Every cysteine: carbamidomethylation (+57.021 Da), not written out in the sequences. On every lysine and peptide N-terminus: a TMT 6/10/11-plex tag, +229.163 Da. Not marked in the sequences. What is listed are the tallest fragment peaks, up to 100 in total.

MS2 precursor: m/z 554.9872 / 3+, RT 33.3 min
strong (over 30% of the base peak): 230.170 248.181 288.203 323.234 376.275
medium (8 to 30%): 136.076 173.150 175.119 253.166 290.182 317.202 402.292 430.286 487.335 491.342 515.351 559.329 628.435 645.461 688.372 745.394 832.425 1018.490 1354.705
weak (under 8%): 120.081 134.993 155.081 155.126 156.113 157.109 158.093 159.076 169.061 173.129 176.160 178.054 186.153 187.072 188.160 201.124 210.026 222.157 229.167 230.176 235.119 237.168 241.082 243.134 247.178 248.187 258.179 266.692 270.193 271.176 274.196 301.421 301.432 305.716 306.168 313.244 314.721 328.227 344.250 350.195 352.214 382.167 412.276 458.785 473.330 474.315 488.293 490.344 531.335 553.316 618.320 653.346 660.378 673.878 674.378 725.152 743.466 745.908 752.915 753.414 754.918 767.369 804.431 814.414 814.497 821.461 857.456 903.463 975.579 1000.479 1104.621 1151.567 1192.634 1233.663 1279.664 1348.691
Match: SIEEGSADLRK
Estimated confidence: 0.99
Could also be: none
Modified residues: only the fixed ones; Molecular formula: C65[13C]8H125N17[15N]2O24; Error: +2.6 ppm; Explained intensity: 56%; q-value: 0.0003; Taxon: Mus musculus; Residues the ladder does not order: none
Annotated peaks: 230.170 [tag ion], 323.234 [y3^2], 376.275 [y1], 1018.490 [b8], 559.329 [b3], 317.202 [b1], 430.286 [b2], 515.351 [y2-NH3], 688.372 [b4], 745.394 [b5], 628.435 [y3-NH3], 645.461 [y3], 402.292 [a2], 832.425 [b6], 270.193 [internal LR], 488.293 [y7^2], 804.431 [a6], 660.378 [a4], 531.335 [a3], 814.414 [b6-H2O], 903.463 [b7], 314.721 [y3-NH3^2], 258.179 [y2-NH3^2], 159.076 [internal SA], 674.378 [y10^2 isotope], 243.134 [internal IE], 266.692 [y2^2], 673.878 [y10^2], 412.276 [b2-H2O], 1233.663 [y9], 743.466 [y4-NH3], 814.497 [y5-NH3], 1104.621 [y8], 1000.479 [b8-H2O], 975.579 [y7], 169.061 [internal EG-H2O], 187.072 [internal EG]

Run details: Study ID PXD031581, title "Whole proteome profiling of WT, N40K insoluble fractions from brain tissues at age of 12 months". The material is from Mus musculus. Sample conditions: run type: fraction series; material: hippocampus; time: 12 months of age; extract: RIPA-insoluble fraction (8 M urea, 2% SDS); tmt mix: wild type and N40K transgenic; fraction: 34. The digest was prepared with trypsin. The instrument in this experiment was Q Exactive HF; ions were fragmented by HCD.